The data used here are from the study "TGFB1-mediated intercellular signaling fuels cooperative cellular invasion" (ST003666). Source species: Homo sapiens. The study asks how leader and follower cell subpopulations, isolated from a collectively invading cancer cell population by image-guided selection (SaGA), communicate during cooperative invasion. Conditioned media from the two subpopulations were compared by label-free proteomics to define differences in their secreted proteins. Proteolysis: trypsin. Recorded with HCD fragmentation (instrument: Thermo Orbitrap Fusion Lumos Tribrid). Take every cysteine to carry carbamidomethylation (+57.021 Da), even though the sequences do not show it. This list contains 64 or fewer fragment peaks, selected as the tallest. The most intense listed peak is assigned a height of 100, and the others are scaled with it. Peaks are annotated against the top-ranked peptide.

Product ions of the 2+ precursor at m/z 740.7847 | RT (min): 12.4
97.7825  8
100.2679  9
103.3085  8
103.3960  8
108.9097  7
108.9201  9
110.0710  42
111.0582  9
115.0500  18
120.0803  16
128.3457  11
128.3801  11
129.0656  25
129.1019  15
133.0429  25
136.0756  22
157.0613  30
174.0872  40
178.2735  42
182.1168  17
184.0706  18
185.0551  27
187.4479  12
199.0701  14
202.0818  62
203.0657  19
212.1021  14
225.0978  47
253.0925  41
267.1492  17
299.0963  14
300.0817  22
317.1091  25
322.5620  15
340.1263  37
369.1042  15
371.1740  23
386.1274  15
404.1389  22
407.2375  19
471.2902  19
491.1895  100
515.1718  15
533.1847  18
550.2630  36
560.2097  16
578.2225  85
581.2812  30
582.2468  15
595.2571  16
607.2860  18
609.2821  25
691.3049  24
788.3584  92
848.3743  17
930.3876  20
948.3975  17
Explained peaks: 491.1895 is y4, 788.3584 is y7, 578.2225 is y5, 202.0818 is b2, 225.0978 is internal-SH, 110.0710 is imm. H, 253.0925 is internal-HD, 174.0872 is a2, 340.1263 is internal-SHD, 550.2630 is internal-PLSHD, 185.0551 is b2-NH3, 133.0429 is imm. C(cam), 317.1091 is b3, 691.3049 is y6, 371.1740 is internal-CPL, 136.0756 is imm. Y, 300.0817 is b3-NH3, 404.1389 is b4, 930.3876 is y8-H2O, 203.0657 is internal-SD, 184.0706 is b2-H2O, 533.1847 is b5, 607.2860 is internal-PLSHDG, 948.3975 is y8, 560.2097 is y5-H2O, 386.1274 is b4-H2O, 515.1718 is b5-H2O, 299.0963 is b3-H2O
Candidate: NSDSECPLSHDGY
Chance of being right: 0.99
Molecular formula: C59H85N17O26S
Mass error: -1.6 ppm
Share of listed intensity explained: 67%
Protein: Pro-epidermal growth factor (EGF, P01133)
Organism: Homo sapiens
Observed mass: 1479.555 Da
Termini: one end was not made by the enzyme
Residues the ladder does not order: N1-S2, H10-Y13